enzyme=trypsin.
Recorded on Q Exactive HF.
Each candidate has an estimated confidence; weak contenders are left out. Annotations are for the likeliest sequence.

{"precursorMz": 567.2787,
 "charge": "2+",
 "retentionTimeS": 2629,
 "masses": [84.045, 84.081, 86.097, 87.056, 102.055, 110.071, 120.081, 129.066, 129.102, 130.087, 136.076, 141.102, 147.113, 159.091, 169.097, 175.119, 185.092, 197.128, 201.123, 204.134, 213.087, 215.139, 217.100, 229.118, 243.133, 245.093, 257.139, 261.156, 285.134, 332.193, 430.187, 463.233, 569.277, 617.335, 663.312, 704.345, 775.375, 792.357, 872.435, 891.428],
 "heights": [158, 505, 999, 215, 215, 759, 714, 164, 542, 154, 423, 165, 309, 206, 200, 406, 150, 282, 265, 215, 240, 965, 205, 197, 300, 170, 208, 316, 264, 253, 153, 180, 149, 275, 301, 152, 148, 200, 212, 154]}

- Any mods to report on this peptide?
  Negative.

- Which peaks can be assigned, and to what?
  147.11 y(1) +K | 204.13 y(2) +G | 704.35 y(6) | 872.44 y(8) +PA | 129.10 y(1)-H2O | 130.09 y(1)-NH3 | 245.09 b(2)-NH3 | 84.05 immonium E-H2O | 84.08 immonium K-NH3 | 86.10 immonium L/I | 87.06 immonium N | 102.06 immonium E | 120.08 immonium F

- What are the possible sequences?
  FNPALEEEGK [almost certain]

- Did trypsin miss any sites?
  None.

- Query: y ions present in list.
  y1, y2, y6 and y8.

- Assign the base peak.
  Peak m/z 86.097 -> immonium L/I: the immonium ion of leucine or isoleucine.

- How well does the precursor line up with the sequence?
  Theory gives m/z 567.2773; the error is then +2.5 ppm.